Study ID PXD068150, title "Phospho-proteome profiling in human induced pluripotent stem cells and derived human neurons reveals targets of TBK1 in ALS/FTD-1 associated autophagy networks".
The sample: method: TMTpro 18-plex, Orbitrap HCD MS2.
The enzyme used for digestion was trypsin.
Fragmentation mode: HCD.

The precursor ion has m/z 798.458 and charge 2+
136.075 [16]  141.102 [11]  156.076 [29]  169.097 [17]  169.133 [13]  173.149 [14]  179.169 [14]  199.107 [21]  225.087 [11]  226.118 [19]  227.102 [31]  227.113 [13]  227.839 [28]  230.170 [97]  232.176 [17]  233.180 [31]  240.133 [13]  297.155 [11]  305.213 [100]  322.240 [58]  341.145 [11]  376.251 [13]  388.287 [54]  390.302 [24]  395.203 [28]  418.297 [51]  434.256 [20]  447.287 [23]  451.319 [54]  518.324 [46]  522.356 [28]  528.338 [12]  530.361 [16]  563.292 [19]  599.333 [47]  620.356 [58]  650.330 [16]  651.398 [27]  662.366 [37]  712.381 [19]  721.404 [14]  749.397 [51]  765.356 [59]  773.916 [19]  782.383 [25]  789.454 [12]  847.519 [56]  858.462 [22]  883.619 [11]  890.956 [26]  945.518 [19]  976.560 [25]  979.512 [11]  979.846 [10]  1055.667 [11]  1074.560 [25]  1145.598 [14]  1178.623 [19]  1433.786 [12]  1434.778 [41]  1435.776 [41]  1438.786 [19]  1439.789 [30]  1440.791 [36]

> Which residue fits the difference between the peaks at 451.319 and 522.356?
They sit 71.037 apart, and that matches alanine (A) (residue mass 71.037).

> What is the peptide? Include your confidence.
(tmtpro)-LSDEPVEAK(tmtpro) [99%]

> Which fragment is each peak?
305.213 tag ion
390.302 a1+
418.297 b1+
451.319 y1+
522.356 y2+
620.356 b3+
651.398 y3+
721.404 a4+
749.397 b4+
789.454 precursor-H2O++
847.519 y5+
945.518 b6+
976.560 y6+
1074.560 b7+
1145.598 b8+
1178.623 y8+

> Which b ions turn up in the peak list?
b1, b3, b4, b6, b7 and b8.